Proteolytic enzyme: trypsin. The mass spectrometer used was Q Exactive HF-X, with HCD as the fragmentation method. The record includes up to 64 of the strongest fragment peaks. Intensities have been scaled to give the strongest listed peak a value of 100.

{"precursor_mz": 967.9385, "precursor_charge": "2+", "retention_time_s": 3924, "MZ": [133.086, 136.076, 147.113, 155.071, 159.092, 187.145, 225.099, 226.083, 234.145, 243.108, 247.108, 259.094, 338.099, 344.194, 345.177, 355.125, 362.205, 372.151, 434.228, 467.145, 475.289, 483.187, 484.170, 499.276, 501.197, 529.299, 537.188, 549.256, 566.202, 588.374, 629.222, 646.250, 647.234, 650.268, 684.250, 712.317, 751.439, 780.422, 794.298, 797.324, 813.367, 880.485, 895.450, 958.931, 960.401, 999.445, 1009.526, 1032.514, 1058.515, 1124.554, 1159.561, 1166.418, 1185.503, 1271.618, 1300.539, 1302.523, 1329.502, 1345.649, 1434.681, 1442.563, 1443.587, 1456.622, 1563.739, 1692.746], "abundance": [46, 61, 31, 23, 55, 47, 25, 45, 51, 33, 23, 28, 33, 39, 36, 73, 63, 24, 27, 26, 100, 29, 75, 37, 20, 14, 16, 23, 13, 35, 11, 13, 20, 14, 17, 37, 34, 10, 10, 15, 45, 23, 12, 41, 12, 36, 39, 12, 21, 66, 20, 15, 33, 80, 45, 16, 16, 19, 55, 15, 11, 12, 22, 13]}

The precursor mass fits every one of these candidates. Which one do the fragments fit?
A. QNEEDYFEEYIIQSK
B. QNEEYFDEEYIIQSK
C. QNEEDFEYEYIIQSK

B, sequence QNEEYFDEEYIIQSK. Matching the b and y ions to the spectrum gives 14 for A, 16 for B and 13 for C.

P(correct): 0.99
Peak identities: 136.076 -> Imm-Y, 147.113 -> y1, 225.099 -> b2-H2O, 226.083 -> b2-NH3, 234.145 -> y2, 243.108 -> b2, 259.094 -> int EE, 344.194 -> y3-H2O, 345.177 -> y3-NH3, 355.125 -> b3-NH3, 362.205 -> y3, 372.151 -> b3, 475.289 -> y4, 483.187 -> b4-H2O, 484.170 -> b4-NH3, 501.197 -> b4, 537.188 -> int DEEY, 588.374 -> y5, 646.250 -> b5-H2O, 647.234 -> b5-NH3, 751.439 -> y6, 794.298 -> b6-NH3, 880.485 -> y7, 958.931 -> parent-H2O++, 1009.526 -> y8, 1124.554 -> y9, 1166.418 -> b9-H2O, 1271.618 -> y10, 1329.502 -> b10-H2O, 1434.681 -> y11, 1442.563 -> b11-H2O, 1443.587 -> b11-NH3, 1563.739 -> y12, 1692.746 -> y13